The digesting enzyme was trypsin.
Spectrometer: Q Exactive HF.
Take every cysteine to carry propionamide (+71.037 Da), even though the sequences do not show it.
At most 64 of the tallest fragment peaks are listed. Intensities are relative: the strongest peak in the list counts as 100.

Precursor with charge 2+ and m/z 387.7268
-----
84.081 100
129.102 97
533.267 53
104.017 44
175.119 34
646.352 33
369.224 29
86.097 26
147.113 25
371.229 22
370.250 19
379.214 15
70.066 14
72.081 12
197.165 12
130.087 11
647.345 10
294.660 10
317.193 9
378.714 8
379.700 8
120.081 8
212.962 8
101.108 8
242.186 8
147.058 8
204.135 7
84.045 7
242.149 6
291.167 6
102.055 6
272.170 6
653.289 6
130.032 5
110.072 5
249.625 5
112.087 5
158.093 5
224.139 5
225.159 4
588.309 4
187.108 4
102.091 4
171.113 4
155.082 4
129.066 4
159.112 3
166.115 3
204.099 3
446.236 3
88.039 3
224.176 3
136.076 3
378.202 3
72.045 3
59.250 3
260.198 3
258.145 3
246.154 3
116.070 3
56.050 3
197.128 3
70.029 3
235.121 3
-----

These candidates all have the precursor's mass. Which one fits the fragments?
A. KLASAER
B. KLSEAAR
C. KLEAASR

Option B. The b and y ions that match come to 4 for A, 7 for B and 5 for C.

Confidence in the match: 99%
Interpreted peaks: 175.119: y1 | 246.154: y2 | 317.193: y3 | 446.236: y4 | 533.267: y5 | 646.352: y6 | 242.186: b2 | 158.093: y1-NH3 | 224.176: b2-H2O | 225.159: b2-NH3 | 101.108: a1 | 379.214: parent-NH3²⁺ | 84.045: imm. E-H2O | 84.081: imm. K-NH3 | 86.097: imm. L/I | 102.055: imm. E | 112.087: imm. R-NH3